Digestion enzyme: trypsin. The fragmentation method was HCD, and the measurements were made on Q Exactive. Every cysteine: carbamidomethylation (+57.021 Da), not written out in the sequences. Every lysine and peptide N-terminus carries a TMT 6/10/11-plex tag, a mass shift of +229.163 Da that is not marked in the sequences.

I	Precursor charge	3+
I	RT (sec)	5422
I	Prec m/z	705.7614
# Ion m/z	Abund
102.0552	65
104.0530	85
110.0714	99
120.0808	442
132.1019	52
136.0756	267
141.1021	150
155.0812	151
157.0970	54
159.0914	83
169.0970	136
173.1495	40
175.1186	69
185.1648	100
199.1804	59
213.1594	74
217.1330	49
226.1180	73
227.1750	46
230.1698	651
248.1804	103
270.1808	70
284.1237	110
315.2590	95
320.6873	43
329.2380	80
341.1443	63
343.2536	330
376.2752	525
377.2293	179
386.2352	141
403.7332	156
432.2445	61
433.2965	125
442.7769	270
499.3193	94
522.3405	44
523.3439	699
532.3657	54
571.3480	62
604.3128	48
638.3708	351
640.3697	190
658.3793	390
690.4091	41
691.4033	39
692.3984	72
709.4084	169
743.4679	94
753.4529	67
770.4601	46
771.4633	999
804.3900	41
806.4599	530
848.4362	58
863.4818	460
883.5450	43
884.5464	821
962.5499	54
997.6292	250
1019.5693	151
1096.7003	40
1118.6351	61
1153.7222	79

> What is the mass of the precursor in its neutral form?
A neutral mass of 2114.262 Da follows from (m/z − 1.00728) × 3.

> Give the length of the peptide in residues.
The peptide is 16 residues long.

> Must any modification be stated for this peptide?
None.

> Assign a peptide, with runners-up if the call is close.
LPMSIIIVGVGPADFK
Confidence: 99%

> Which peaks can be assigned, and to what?
y1 at 376.28 | y2 at 523.34 | y3 at 638.37 | y4 at 709.41 | y5 at 806.46 | y5++ at 403.73 | y6 at 863.48 | y6++ at 432.24 | y7 at 962.55 | y8 at 1019.57 | y9 at 1118.64 | b1 at 343.25 | b3 at 571.35 | b4 at 658.38 | b5 at 771.46 | b6 at 884.55 | b7 at 997.63 | b8 at 1096.70 | b9 at 1153.72 | y4-H2O at 691.40 | b4-H2O at 640.37 | b5-H2O at 753.45 | a1 at 315.26 | a5 at 743.47 | int. PA-CO at 141.10 | int. GP at 155.08 | int. VG at 157.10 | int. PA at 169.10 | int. IV-CO at 185.16 | int. II-CO at 199.18 | int. IV at 213.16 | int. GPA at 226.12 | int. II at 227.18 | int. IVG at 270.18 | int. PAD at 284.12 | int. GPAD at 341.14 | immonium M at 104.05 | immonium F at 120.08 | whole tag at 230.17